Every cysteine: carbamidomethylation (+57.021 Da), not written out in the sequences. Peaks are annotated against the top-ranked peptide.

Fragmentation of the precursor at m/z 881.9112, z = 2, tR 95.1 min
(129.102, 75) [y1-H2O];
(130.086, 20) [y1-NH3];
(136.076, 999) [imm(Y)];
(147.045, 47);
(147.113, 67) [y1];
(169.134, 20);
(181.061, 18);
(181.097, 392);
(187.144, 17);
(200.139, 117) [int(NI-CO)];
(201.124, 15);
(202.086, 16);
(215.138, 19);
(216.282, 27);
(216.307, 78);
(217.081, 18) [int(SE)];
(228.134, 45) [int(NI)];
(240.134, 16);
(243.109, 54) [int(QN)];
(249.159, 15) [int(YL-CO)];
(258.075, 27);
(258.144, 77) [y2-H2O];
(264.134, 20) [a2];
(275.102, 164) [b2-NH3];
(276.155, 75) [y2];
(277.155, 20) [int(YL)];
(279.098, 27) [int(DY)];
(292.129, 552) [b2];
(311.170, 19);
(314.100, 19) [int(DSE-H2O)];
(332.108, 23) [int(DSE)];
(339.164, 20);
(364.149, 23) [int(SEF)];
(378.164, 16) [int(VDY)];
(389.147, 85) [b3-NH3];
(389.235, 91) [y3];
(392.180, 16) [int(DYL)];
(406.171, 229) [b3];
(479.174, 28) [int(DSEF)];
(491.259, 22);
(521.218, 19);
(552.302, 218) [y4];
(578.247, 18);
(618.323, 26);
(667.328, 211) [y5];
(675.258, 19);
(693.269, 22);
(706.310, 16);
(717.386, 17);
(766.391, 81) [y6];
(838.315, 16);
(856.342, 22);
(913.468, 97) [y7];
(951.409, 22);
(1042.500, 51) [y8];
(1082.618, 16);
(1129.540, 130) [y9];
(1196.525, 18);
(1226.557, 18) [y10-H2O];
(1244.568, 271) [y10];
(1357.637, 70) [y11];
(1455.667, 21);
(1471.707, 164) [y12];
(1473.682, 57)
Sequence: YQNIDSEFVDYLEK
Chance of being right: 99%
Calculated monoisotopic mass: 1761.8097 Da; Bond coverage: 12 of 13; Residues whose order the peaks leave open: Y1-Q2

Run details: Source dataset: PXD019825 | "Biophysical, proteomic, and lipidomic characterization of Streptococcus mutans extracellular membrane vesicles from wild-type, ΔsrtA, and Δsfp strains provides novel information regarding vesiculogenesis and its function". Sample organism: Streptococcus mutans serotype C. The sample: material: cytoplasmic membrane; medium: Terleckyj defined medium; genotype: srtA deletion. Digest: trypsin. What were the spectra measured on? Q Exactive HF.